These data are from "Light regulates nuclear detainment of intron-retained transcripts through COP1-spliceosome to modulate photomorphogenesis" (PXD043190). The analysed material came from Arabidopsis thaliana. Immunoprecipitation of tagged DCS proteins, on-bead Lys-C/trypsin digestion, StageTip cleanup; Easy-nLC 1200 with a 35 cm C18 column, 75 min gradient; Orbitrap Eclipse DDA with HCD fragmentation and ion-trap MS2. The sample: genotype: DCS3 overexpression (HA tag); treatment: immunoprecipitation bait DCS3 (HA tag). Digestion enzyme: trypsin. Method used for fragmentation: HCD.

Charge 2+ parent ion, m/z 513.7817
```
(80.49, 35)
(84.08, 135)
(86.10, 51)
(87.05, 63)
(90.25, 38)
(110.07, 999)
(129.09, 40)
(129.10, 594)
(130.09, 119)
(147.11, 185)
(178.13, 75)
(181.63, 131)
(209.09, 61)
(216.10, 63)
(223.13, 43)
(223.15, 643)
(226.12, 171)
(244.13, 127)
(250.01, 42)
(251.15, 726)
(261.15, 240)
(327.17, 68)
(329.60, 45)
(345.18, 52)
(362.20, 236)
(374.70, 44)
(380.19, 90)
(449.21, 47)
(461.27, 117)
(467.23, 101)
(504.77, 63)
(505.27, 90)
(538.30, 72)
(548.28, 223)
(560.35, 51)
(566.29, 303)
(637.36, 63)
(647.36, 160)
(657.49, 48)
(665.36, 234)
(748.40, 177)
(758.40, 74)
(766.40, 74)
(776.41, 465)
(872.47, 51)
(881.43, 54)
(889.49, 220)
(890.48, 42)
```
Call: EIHVSVTNK, probability 70%; EIHSVVTNK, probability 30%
Matched peaks for the first candidate:
ion	m/z
y(1) +K	147.11
y(2) +N	261.15
y(3) +T	362.20
y(4) +V	461.27
y(6) +VS	647.36
b(3) +EIH	380.19
b(5) +VS	566.29
b(6) +V	665.36
b(7) +T	766.40
y(1)-H2O	129.10
y(1)-NH3	130.09
y(2)-NH3	244.13
y(3)-NH3	345.18
b(5)-H2O	548.28
b(7)-H2O	748.40
b(7)-H2O^2	374.70
parent-H2O^2	504.77
parent-NH3^2	505.27
TN internal	216.10
IH-CO internal	223.15
IH internal	251.15
immonium K-NH3	84.08
immonium L/I	86.10
immonium N	87.05
immonium H	110.07